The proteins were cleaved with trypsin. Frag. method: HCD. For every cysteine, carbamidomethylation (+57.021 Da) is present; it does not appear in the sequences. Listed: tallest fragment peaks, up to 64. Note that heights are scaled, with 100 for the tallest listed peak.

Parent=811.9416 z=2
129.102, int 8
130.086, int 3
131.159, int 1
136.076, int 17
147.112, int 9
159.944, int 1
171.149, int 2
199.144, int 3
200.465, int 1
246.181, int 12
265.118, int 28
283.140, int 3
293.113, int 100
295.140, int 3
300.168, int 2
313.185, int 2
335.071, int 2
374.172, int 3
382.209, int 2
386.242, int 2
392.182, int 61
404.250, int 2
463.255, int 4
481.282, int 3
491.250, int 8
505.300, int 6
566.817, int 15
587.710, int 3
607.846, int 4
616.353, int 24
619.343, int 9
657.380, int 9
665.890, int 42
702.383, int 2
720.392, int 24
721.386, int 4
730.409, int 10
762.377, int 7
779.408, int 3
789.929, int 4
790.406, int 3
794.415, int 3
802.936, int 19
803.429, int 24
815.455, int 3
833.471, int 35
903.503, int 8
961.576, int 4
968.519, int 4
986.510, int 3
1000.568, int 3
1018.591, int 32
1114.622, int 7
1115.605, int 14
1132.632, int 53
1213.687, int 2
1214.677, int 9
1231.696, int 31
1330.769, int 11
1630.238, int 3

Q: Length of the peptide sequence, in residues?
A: 15 amino acid residues.

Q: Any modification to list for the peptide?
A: No.

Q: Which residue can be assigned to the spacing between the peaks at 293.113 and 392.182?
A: The match is valine (V): gap 99.069, residue mass 99.068.

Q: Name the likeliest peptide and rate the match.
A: {"YEVVNGKLTNTGTVK": "99%"}

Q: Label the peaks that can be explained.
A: 147.112 is y1, 246.181 is y2, 404.250 is y4, 505.300 is y5, 619.343 is y6, 720.392 is y7, 833.471 is y8, 961.576 is y9, 481.282 is y9^2, 1018.591 is y10, 1132.632 is y11, 566.817 is y11^2, 1231.696 is y12, 616.353 is y12^2, 1330.769 is y13, 665.890 is y13^2, 730.409 is y14^2, 293.113 is b2, 392.182 is b3, 491.250 is b4, 790.406 is b7, 903.503 is b8, 129.102 is y1-H2O, 130.086 is y1-NH3, 386.242 is y4-H2O, 702.383 is y7-H2O, 815.455 is y8-H2O, 1000.568 is y10-H2O, 1114.622 is y11-H2O, 1115.605 is y11-NH3, 1213.687 is y12-H2O, 1214.677 is y12-NH3, 607.846 is y12-NH3^2, 657.380 is y13-NH3^2, 374.172 is b3-H2O, 265.118 is a2, 463.255 is a4, 802.936 is p-H2O^2, 803.429 is p-NH3^2, 171.149 is internal VV-CO, 199.144 is internal VV, 300.168 is internal NGK, 313.185 is internal VVN, 136.076 is immonium Y

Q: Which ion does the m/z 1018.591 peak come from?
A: m/z 1018.591 = y10; the last 10 residues (GKLTNTGTVK), charge 1+.